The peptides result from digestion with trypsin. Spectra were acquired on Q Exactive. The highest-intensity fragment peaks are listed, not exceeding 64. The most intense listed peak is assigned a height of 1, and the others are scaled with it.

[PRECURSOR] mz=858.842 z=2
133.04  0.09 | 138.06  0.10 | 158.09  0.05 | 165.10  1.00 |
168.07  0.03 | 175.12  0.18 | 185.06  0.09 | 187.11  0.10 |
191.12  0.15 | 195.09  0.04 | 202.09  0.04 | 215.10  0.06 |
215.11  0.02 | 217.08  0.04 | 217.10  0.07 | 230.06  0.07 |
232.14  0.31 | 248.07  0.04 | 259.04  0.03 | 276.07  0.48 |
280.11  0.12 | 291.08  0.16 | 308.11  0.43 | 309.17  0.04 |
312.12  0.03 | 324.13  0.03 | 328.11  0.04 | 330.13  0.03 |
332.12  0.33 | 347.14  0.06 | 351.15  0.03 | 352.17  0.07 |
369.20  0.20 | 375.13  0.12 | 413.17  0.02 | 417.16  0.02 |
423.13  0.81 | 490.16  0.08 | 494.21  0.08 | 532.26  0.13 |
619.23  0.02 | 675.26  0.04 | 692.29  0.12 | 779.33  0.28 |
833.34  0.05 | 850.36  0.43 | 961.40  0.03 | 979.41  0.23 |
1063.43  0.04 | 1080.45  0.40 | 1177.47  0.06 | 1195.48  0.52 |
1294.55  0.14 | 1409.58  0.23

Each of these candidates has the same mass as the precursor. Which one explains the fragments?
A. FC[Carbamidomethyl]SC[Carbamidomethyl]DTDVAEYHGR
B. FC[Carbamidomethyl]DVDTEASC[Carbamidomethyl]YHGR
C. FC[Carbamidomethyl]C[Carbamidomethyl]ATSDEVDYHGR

Pick B, FC[Carbamidomethyl]DVDTEASC[Carbamidomethyl]YHGR.

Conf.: firm
Peak identities:
mz,ion
133.04,C(cam) immonium
158.09,y1-NH3
175.12,y1
187.11,internal DV-CO
195.09,internal HG
215.10,internal DV
215.11,y2-NH3
217.08,internal DT
230.06,internal SC[Carbamidomethyl]-H2O
232.14,y2
248.07,internal SC[Carbamidomethyl]
276.07,internal C[Carbamidomethyl]D
280.11,a2
308.11,b2
330.13,internal DVD
352.17,y3-NH3
369.20,y3
375.13,internal C[Carbamidomethyl]DV
417.16,internal DTEA
423.13,b3
490.16,internal C[Carbamidomethyl]DVD
532.26,y4
675.26,y5-NH3
692.29,y5
779.33,y6
833.34,y7-NH3
850.36,y7
961.40,y8-H2O
979.41,y8
1063.43,y9-NH3
1080.45,y9
1177.47,y10-H2O
1195.48,y10
1294.55,y11
1409.58,y12